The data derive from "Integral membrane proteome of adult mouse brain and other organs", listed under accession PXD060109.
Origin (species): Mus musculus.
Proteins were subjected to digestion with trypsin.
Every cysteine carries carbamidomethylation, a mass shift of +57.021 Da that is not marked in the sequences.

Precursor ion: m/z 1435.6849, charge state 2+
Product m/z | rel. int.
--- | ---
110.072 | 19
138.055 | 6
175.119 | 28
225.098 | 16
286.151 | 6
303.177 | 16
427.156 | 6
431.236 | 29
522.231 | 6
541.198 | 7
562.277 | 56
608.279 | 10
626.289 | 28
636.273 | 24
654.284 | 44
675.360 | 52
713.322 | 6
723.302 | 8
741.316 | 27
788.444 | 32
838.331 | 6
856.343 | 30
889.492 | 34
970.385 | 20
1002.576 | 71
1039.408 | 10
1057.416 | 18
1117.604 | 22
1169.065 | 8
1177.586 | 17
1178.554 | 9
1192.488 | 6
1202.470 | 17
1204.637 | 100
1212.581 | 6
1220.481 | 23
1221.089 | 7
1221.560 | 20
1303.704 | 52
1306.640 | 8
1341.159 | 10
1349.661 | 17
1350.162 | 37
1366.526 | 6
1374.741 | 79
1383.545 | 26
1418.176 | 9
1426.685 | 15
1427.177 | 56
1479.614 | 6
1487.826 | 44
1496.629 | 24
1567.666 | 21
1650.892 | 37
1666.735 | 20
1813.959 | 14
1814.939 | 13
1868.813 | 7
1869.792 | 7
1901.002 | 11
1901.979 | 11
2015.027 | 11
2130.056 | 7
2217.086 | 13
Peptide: GDSGLSHSDNSYYLAVSDLTLLMQQR
Confidence: 99%
Modified residues: none; Formula: C122H192N34O44S; Matched intensity: 91%; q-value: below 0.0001; Protein match: Cytochrome P450 4B1 (Cyp4b1, Q64462); Protein's organism: Mus musculus
Assigned peaks: 175.119 [y1], 303.177 [y2], 431.236 [y3], 562.277 [y4], 675.360 [y5], 788.444 [y6], 889.492 [y7], 1002.576 [y8], 1117.604 [y9], 1204.637 [y10], 1303.704 [y11], 1374.741 [y12], 1487.826 [y13], 1650.892 [y14], 1813.959 [y15], 2015.027 [y17], 2130.056 [y18], 2217.086 [y19], 1177.586 [y20++], 1221.089 [y21++], 1349.661 [y24++], 654.284 [b7], 741.316 [b8], 856.343 [b9], 970.385 [b10], 1057.416 [b11], 1220.481 [b12], 1383.545 [b13], 1496.629 [b14], 1567.666 [b15], 1666.735 [b16], 286.151 [y2-NH3], 1169.065 [y20-NH3++], 1212.581 [y21-NH3++], 1341.159 [y24-NH3++], 636.273 [b7-H2O], 723.302 [b8-H2O], 838.331 [b9-H2O], 1039.408 [b11-H2O], 1202.470 [b12-H2O], 1366.526 [b13-NH3], 1479.614 [b14-NH3], 626.289 [a7], 713.322 [a8], 1192.488 [a12], 1426.685 [prec-H2O++], 1427.177 [prec-NH3++], 225.098 [internal SH], 427.156 [internal SHSD], 110.072 [H immonium], 1350.162 [y24++ isotope]